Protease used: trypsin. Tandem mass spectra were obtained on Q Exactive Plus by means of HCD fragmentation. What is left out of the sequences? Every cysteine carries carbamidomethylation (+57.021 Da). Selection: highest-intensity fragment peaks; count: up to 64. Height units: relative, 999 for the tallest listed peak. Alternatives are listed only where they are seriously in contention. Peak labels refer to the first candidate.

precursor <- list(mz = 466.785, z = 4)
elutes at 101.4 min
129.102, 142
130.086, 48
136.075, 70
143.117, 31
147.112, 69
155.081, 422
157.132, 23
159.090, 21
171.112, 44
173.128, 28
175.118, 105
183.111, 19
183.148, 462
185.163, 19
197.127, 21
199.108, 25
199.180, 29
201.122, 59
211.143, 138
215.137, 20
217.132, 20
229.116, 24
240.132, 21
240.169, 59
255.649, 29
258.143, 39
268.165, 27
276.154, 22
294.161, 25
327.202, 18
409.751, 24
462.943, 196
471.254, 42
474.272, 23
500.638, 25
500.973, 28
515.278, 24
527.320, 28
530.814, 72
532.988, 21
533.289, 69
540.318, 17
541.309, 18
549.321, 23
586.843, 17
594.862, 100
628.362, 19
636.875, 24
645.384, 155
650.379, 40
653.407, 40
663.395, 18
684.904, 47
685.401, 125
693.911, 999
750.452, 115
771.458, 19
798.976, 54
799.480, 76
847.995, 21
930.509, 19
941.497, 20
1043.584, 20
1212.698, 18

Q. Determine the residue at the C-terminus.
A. R = arginine.

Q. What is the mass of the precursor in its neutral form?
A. 1863.111 Da, obtained as 4 × (m/z − 1.00728).

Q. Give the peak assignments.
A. 175.12: y1 +R, 409.75: y6^2, 474.27: y7^2 +E, 530.81: y8^2 +I, 594.86: y9^2 +K, 645.38: y10^2 +T, 693.91: y11^2 +P, 462.94: y11^3, 750.45: y12^2 +L, 500.64: y12^3, 798.98: y13^2 +P, 532.99: y13^3, 155.08: b2 +GP, 268.17: b3 +I, 930.51: y7-NH3, 636.88: y10-NH3^2, 684.90: y11-H2O^2, 685.40: y11-NH3^2, 240.17: a3, 171.11: int. PT-CO, 183.15: int. PI-CO, 199.11: int. PT, 211.14: int. PI, 327.20: int. PTK, 500.97: y12^3+i, 799.48: y13^2+i

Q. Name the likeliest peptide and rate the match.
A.
  GPIPLPTKIERFNILR, probability 0.99

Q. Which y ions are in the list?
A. y1, y6, y7, y8, y9, y10, y11, y12 and y13.

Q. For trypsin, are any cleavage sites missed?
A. 2 left uncut: after K8 and R11.